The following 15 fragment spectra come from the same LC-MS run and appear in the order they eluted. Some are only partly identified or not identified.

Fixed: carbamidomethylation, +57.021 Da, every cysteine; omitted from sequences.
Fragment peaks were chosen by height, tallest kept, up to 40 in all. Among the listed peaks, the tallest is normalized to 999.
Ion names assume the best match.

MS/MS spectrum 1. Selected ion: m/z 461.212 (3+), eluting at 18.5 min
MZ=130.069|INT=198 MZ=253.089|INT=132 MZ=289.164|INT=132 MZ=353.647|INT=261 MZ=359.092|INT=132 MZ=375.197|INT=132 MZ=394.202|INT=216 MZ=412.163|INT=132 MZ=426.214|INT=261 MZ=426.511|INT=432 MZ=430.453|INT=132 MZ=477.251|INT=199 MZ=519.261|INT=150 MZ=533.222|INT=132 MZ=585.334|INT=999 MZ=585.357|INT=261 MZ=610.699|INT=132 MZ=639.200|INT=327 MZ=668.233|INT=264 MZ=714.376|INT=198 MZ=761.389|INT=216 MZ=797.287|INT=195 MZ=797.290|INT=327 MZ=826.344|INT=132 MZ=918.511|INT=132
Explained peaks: 375.197 -> y3; 585.334 -> y5; 714.376 -> y6; 253.089 -> b2; 668.233 -> b6; 797.290 -> b7
Sequence: DHSAPCEPLNNK
ID confidence: good, 90%
Monoisotopic mass: 1380.6092 Da

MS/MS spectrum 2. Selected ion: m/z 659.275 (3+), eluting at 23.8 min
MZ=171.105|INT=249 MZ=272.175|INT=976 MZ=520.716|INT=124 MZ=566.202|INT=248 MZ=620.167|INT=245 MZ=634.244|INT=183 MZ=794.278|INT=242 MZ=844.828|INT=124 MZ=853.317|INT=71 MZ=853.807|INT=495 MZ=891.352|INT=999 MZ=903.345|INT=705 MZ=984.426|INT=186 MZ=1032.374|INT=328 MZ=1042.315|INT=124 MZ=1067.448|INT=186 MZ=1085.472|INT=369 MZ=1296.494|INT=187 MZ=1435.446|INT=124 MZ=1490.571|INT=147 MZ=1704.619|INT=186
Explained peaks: 272.175 -> y2; 794.278 -> y6; 891.352 -> y7; 1296.494 -> y11; 1490.571 -> y13; 853.807 -> y15++; 903.345 -> y16++; 984.426 -> b10; 1085.472 -> b11; 1704.619 -> b16; 844.828 -> y15-H2O++; 1067.448 -> b11-H2O
Sequence: GIVTDGHSGCTPCSCDPR
ID confidence: good, 90%
Monoisotopic mass: 1974.7982 Da

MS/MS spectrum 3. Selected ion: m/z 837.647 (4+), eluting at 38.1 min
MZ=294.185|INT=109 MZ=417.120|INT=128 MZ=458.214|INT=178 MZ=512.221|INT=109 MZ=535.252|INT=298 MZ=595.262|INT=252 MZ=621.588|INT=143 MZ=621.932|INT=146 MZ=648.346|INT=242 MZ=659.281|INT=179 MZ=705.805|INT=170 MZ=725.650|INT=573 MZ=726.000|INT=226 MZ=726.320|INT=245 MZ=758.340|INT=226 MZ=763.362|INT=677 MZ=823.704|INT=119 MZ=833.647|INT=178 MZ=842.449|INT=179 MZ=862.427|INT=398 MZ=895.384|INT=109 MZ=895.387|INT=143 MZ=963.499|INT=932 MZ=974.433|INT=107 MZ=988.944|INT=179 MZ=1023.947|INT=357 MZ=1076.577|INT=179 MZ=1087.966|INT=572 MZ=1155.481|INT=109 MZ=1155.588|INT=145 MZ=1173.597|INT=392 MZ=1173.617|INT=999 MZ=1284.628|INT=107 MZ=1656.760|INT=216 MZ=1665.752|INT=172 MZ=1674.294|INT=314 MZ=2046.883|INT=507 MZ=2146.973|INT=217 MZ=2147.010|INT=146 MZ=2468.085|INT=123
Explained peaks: 535.252 -> y5; 763.362 -> y7; 862.427 -> y8; 1076.577 -> y10; 1173.617 -> y11; 595.262 -> b5; 895.384 -> b7; 512.221 -> b8++; 705.805 -> b11++; 621.588 -> b15+++; 659.281 -> b16+++; 2046.883 -> b17; 1023.947 -> b17++; 1087.966 -> b18++; 725.650 -> b18+++; 1155.588 -> y11-H2O; 1284.628 -> y12-NH3; 2468.085 -> b21-H2O
Sequence: RGDEHHYQCQVEHEGLAQPLTVDLDSSAR
ID confidence: good, 90%
Monoisotopic mass: 3346.5385 Da

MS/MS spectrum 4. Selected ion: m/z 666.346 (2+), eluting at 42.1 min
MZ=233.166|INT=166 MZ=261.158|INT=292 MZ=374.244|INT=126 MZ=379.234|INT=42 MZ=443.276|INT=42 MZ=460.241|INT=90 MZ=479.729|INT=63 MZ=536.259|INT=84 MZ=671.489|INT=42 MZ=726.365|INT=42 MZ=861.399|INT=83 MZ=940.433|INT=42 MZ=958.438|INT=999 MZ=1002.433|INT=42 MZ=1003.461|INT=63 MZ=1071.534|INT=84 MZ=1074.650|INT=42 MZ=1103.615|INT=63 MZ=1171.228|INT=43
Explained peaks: 261.158 -> y2; 374.244 -> y3; 958.438 -> b8; 479.729 -> b8++; 1071.534 -> b9; 536.259 -> b9++; 940.433 -> b8-H2O
Sequence: NEKEEKAELNK
ID confidence: tentative, 60%
Not ruled out: none of these - tentative, 40%

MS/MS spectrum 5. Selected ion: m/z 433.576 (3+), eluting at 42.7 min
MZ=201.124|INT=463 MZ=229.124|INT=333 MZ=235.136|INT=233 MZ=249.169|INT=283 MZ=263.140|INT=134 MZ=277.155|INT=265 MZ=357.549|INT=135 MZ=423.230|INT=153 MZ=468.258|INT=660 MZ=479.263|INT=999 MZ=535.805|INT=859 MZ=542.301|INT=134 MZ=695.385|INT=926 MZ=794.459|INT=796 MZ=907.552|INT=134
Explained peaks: 468.258 -> y4; 695.385 -> y7; 794.459 -> y8; 479.263 -> y9++; 535.805 -> y10++; 201.124 -> a2; 263.140 -> internal-YV; 277.155 -> internal-IY
Sequence: DLIYVGGLPHSK
ID confidence: good, 90%
Monoisotopic mass: 1297.7030 Da

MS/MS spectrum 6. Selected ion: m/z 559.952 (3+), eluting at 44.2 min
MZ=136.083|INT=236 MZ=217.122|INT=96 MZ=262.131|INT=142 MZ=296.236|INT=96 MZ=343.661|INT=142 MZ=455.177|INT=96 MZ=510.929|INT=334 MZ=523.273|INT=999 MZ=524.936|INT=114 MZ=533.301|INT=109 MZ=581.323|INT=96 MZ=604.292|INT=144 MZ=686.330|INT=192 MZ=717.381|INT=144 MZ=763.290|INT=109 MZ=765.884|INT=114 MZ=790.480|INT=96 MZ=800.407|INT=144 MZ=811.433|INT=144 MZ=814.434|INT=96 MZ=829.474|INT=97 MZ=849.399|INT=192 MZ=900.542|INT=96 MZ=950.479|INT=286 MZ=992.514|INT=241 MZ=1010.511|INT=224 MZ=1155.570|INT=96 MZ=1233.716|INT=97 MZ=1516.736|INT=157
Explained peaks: 523.273 -> y4; 686.330 -> y5; 849.399 -> y6; 765.884 -> y12++; 510.929 -> y12+++; 992.514 -> b8; 1155.570 -> b9; 811.433 -> b7-H2O
Sequence: FPLIEQTYYPNHR
ID confidence: good, 90%
Monoisotopic mass: 1676.8311 Da

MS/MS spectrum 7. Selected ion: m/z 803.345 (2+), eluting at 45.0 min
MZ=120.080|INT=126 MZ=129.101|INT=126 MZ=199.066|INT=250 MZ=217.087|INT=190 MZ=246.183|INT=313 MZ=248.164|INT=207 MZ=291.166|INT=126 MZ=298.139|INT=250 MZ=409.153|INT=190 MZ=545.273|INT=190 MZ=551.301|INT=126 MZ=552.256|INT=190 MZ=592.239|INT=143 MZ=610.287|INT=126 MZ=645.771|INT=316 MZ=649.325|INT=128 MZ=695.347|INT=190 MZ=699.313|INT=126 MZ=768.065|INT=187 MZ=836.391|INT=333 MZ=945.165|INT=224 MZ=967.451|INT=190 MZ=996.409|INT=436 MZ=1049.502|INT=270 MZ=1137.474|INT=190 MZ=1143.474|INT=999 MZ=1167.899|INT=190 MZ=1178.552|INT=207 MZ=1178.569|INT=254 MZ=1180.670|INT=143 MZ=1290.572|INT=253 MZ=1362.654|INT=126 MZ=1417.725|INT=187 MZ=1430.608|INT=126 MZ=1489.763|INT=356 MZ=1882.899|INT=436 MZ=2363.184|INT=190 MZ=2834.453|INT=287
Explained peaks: 291.166 -> y3; 699.313 -> y6; 996.409 -> y8; 1143.474 -> y9; 645.771 -> y10++; 610.287 -> b5; 129.101 -> y1-H2O; 298.139 -> b3-H2O; 1137.474 -> b9-H2O; 409.153 -> internal-FTC; 120.080 -> imm F
Sequence: DTVFFCHFTCSGK
ID confidence: good, 90%
Monoisotopic mass: 1604.6752 Da

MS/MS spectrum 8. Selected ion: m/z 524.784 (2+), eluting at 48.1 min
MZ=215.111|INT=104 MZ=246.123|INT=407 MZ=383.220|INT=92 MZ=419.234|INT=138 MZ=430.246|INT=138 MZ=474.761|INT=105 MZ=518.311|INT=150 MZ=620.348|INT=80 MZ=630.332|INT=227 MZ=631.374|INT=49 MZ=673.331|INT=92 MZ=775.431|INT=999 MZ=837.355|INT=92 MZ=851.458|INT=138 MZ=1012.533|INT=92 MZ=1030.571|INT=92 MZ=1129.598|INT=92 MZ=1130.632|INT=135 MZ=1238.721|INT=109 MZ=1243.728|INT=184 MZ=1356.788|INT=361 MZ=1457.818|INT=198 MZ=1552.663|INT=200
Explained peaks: 419.234 -> y3; 518.311 -> y4; 775.431 -> y7; 630.332 -> b6; 246.123 -> a2
Sequence: CLGSLVFPR
ID confidence: good, 90%
Monoisotopic mass: 1047.5535 Da

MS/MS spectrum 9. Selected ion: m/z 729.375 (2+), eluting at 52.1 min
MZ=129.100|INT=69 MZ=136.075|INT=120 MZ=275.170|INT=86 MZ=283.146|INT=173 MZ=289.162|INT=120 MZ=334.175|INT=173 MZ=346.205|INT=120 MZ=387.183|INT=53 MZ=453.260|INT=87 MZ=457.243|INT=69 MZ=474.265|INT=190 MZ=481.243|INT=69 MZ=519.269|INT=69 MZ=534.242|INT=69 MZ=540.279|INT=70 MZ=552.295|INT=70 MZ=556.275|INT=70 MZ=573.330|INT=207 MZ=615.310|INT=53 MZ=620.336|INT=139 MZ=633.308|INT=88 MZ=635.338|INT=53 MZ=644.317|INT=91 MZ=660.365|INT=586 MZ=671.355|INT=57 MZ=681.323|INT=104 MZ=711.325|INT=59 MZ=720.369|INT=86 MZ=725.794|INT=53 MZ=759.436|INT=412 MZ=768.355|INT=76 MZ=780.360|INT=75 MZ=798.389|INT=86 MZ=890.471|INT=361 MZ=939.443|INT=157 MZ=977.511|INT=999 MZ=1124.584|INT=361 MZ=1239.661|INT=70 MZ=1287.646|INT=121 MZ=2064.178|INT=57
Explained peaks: 275.170 -> y3; 346.205 -> y4; 474.265 -> y5; 573.330 -> y6; 660.365 -> y7; 759.436 -> y8; 890.471 -> y9; 977.511 -> y10; 1124.584 -> y11; 1287.646 -> y12; 644.317 -> y12++; 334.175 -> b3; 481.243 -> b4; 798.389 -> b7; 129.100 -> y1-H2O; 457.243 -> y5-NH3; 780.360 -> b7-H2O; 720.369 -> parent-H2O++; 136.075 -> imm Y
Sequence: GIYFSMVSVQAGAK
ID confidence: firm, 99%
Monoisotopic mass: 1456.7384 Da

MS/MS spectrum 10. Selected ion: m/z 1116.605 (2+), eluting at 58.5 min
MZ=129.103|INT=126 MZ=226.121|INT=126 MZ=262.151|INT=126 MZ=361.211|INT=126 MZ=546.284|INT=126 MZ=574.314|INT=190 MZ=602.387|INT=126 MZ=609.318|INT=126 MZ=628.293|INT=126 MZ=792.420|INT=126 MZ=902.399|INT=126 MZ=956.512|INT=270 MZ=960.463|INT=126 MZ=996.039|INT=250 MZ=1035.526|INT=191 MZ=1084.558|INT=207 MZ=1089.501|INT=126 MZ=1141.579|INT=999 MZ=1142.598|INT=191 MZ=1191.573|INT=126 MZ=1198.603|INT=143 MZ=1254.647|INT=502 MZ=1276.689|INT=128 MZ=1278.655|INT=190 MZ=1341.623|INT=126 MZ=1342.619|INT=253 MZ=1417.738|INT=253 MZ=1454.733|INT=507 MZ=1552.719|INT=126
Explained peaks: 262.151 -> y2; 956.512 -> y8; 1084.558 -> y10; 1141.579 -> y11; 1417.738 -> y13; 1276.689 -> b12
Sequence: KIPFTDIYIGGAPQEVLQSR
ID confidence: good, 90%
Monoisotopic mass: 2231.1950 Da

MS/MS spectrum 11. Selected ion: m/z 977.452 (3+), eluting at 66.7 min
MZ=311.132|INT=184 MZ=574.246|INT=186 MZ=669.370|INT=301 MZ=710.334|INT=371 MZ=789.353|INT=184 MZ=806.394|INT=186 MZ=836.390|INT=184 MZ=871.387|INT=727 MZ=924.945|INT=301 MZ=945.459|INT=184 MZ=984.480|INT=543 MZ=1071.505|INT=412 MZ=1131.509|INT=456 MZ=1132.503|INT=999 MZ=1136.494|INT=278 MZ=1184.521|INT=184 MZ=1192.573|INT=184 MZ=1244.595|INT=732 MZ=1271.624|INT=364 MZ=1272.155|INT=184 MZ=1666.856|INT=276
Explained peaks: 871.387 -> y7; 984.480 -> y8; 1666.856 -> y14; 1071.505 -> y18++; 1192.573 -> y20++; 1271.624 -> y22++; 1131.509 -> b21++
Sequence: DGSEASLEWSSDRQDIAVISDSYFPR
ID confidence: good, 90%
Monoisotopic mass: 2929.3366 Da

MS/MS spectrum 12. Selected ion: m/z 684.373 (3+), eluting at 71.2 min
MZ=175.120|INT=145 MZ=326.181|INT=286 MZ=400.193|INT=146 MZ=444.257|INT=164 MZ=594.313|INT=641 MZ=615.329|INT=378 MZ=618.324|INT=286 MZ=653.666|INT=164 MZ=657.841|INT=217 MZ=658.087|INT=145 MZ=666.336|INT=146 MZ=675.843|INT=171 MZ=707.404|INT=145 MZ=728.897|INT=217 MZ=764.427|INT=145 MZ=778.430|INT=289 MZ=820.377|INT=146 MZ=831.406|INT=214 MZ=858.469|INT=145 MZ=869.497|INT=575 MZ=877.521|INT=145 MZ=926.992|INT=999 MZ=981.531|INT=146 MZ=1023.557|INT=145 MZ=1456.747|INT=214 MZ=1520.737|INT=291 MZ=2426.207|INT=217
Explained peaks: 175.120 -> y1; 594.313 -> y5; 707.404 -> y6; 778.430 -> y7; 1456.747 -> y13; 728.897 -> y13++; 926.992 -> y17++
Sequence: VVDPLAFADVFVALGPQHR
ID confidence: good, 90%
Monoisotopic mass: 2050.1000 Da

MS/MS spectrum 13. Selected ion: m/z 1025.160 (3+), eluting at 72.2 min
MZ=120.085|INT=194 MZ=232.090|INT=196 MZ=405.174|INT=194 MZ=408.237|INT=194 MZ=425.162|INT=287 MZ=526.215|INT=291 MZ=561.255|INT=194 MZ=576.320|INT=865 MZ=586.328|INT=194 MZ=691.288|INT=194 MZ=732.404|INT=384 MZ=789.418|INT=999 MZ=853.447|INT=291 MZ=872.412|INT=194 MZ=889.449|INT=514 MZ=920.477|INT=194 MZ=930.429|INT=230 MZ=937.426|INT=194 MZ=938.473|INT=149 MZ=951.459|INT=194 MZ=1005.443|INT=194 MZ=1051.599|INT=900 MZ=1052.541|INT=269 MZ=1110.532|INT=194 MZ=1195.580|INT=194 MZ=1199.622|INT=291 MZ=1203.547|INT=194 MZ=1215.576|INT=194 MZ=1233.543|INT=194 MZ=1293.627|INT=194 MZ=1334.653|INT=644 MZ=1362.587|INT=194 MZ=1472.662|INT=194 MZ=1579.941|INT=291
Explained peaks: 576.320 -> y5; 732.404 -> y7; 789.418 -> y8; 405.174 -> b4; 1005.443 -> b10; 1233.543 -> b12; 1215.576 -> b12-H2O
Sequence: GEFAGDDSLLDLTPEDTVFYVGGVPANFK
ID confidence: tentative, 60%
Not ruled out: none of these - tentative, 40%

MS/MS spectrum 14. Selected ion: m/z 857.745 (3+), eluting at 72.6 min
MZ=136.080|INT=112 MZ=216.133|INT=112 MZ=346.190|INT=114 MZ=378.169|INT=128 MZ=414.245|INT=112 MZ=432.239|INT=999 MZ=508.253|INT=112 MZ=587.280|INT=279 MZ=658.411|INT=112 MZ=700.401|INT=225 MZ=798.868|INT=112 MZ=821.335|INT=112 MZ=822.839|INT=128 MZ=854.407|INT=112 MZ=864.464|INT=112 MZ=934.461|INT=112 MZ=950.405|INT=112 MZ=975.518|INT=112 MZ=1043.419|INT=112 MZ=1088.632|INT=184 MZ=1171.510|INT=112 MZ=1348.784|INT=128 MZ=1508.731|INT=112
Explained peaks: 432.239 -> y4; 658.411 -> y6; 975.518 -> y9; 1088.632 -> y10; 1508.731 -> y13; 934.461 -> b9; 216.133 -> y2-H2O
Sequence: TDEIGAYLAECMELSTELIPTSK
ID confidence: good, 90%
Monoisotopic mass: 2570.2132 Da

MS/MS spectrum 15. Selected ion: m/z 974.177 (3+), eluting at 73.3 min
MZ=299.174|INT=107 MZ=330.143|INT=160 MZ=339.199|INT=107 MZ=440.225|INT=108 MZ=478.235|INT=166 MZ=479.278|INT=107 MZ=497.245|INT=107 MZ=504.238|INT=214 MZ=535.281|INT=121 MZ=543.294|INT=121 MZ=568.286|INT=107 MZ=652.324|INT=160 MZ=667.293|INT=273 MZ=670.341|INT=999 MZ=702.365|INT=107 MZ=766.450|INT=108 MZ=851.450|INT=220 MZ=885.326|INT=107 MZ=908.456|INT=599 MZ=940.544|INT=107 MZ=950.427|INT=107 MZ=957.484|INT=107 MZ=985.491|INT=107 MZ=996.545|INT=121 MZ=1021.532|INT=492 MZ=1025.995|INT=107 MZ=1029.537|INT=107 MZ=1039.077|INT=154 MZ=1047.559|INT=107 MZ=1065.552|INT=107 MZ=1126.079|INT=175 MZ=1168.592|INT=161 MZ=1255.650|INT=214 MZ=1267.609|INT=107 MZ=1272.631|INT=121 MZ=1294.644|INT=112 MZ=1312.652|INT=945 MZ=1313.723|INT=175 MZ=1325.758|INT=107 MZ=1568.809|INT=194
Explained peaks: 504.238 -> y4; 667.293 -> y5; 908.456 -> y8; 1021.532 -> y9; 1168.592 -> y10; 1255.650 -> y11; 1312.652 -> y12; 1126.079 -> y22++; 670.341 -> b7; 1294.644 -> y12-H2O; 652.324 -> b7-H2O
Sequence: ALEEAGVPVDLVGGTSIGSFIGALYAEER
ID confidence: good, 90%
Monoisotopic mass: 2919.4866 Da

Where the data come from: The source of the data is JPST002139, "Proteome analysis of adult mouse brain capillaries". Sample organism: Mus musculus. The study sets up a method to isolate brain capillaries from a single mouse brain for proteomic analysis of the blood-brain barrier. This deposit holds the adult mouse data: brain capillary fractions and whole brain lysates, later compared with neonatal capillary fractions. Brain capillary fractions isolated from single mouse brains and whole brain lysates; trypsin digestion with phase transfer surfactant; nanoLC on TripleTOF, information-dependent acquisition (IDA) and DIA/SWATH for quantification. The sample: time: adult. The proteins underwent trypsin digestion. Spectra were acquired on TripleTOF 5600.